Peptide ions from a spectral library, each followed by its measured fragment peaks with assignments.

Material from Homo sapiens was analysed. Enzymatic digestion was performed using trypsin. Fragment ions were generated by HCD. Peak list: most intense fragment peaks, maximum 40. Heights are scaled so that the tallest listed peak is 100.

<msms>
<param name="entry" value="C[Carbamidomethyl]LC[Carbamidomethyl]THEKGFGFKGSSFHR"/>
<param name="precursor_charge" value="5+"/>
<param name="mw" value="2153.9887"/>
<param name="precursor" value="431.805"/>
<peak_list>
<pt mz="102.001" intensity="12"/>
<pt mz="110.072" intensity="42" label="H immonium"/>
<pt mz="116.017" intensity="15"/>
<pt mz="120.081" intensity="100" label="F immonium"/>
<pt mz="129.103" intensity="95"/>
<pt mz="133.043" intensity="68" label="a1"/>
<pt mz="155.118" intensity="14"/>
<pt mz="156.593" intensity="18" label="y2^2+"/>
<pt mz="161.038" intensity="13"/>
<pt mz="175.119" intensity="54" label="y1"/>
<pt mz="177.102" intensity="17"/>
<pt mz="229.101" intensity="57"/>
<pt mz="246.127" intensity="100" label="a2"/>
<pt mz="274.122" intensity="16" label="b2"/>
<pt mz="312.178" intensity="55" label="y2"/>
<pt mz="345.670" intensity="28" label="y6^2+"/>
<pt mz="405.957" intensity="13"/>
<pt mz="409.718" intensity="23" label="y7^2+"/>
<pt mz="428.203" intensity="26" label="parent-H2O^5+"/>
<pt mz="428.402" intensity="62" label="parent-NH3^5+"/>
<pt mz="428.602" intensity="59" label="parent-NH3^5+ isotope"/>
<pt mz="428.802" intensity="44" label="parent-NH3^5+ 2nd isotope"/>
<pt mz="429.002" intensity="21" label="parent-NH3^5+ 3rd isotope"/>
<pt mz="459.247" intensity="19" label="y3"/>
<pt mz="466.972" intensity="42"/>
<pt mz="467.222" intensity="34"/>
<pt mz="471.227" intensity="62"/>
<pt mz="471.477" intensity="85"/>
<pt mz="499.497" intensity="14"/>
<pt mz="499.748" intensity="24"/>
<pt mz="499.999" intensity="15"/>
<pt mz="511.763" intensity="22" label="y9^2+"/>
<pt mz="540.940" intensity="25" label="y14^3+"/>
<pt mz="546.279" intensity="17" label="y4"/>
<pt mz="574.622" intensity="17" label="y15^3+"/>
<pt mz="574.957" intensity="21" label="y15^3+ isotope"/>
<pt mz="613.808" intensity="25" label="y11^2+"/>
<pt mz="627.966" intensity="24" label="y16^3+"/>
<pt mz="628.300" intensity="31" label="y16^3+ isotope"/>
<pt mz="690.332" intensity="45" label="y6"/>
</peak_list>
</msms>
ID confidence: very high